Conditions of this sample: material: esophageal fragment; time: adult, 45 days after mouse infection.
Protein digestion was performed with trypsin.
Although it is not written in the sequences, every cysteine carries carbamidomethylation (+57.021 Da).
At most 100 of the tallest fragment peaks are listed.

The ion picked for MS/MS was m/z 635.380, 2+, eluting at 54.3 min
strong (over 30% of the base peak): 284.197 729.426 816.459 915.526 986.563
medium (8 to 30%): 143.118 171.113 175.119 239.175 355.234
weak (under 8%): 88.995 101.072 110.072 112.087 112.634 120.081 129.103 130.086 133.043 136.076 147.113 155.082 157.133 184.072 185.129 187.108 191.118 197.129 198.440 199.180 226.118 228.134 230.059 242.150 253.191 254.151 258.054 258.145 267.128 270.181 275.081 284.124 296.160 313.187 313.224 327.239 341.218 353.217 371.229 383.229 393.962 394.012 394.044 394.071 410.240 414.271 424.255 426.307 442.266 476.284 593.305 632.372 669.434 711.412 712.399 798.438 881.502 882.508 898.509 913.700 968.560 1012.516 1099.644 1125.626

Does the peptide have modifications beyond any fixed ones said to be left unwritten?
No modification to report.

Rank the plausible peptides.
  GLLAVSPGVSLTR 99%

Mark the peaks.
112.087 imm(R-NH3), 143.118 a2, 155.082 internal PG, 157.133 internal LA-CO, 171.113 b2, 175.119 y1, 185.129 internal LA, 187.108 internal VS, 254.151 internal PGV, 258.145 internal AVS, 284.197 b3, 327.239 a4, 355.234 b4, 371.229 internal LAVS, 476.284 y4, 632.372 y6, 711.412 y7-H2O, 712.399 y7-NH3, 729.426 y7, 816.459 y8, 881.502 b10, 915.526 y9, 968.560 y10-H2O, 986.563 y10, 1099.644 y11

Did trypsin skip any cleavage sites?
No site was missed.